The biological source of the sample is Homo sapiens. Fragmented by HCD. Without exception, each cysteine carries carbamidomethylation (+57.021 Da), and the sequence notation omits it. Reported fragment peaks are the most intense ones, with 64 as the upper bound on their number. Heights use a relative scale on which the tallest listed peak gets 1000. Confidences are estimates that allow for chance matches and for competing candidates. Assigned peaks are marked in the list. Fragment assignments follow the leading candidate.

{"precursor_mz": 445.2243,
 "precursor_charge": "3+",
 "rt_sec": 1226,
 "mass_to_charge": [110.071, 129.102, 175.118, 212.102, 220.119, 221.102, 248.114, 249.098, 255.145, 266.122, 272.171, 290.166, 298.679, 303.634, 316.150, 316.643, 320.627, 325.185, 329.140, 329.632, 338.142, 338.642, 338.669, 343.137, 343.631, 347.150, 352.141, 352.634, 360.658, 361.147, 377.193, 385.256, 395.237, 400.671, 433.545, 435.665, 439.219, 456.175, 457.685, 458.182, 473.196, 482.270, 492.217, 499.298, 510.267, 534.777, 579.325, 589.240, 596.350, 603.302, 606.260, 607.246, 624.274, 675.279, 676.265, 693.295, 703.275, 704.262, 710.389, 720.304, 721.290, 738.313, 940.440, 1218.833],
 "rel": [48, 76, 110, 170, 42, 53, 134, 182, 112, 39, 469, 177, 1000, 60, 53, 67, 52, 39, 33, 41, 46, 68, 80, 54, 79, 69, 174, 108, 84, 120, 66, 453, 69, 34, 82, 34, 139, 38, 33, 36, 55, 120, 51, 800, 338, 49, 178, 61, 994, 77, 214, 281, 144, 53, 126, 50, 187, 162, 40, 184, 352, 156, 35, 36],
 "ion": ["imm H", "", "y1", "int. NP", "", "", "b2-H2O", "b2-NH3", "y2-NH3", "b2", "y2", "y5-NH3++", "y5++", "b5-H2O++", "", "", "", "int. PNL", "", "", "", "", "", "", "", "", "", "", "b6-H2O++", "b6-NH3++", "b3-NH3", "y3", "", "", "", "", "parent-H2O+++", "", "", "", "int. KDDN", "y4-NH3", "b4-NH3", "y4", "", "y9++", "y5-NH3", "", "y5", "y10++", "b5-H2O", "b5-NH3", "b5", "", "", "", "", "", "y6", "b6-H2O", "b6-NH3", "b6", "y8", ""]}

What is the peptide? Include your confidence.
QHKDDNPNLPR
Reliability: very high, 99%

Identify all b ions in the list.
b2, b5 and b6.

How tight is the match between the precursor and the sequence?
Error -1.8 ppm vs. calculated m/z 445.2251.

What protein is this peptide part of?
Albumin (ALB, P02768), residues 128 to 138.

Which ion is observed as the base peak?
m/z 298.679 is y5++: the last 5 residues (PNLPR), charge 2+.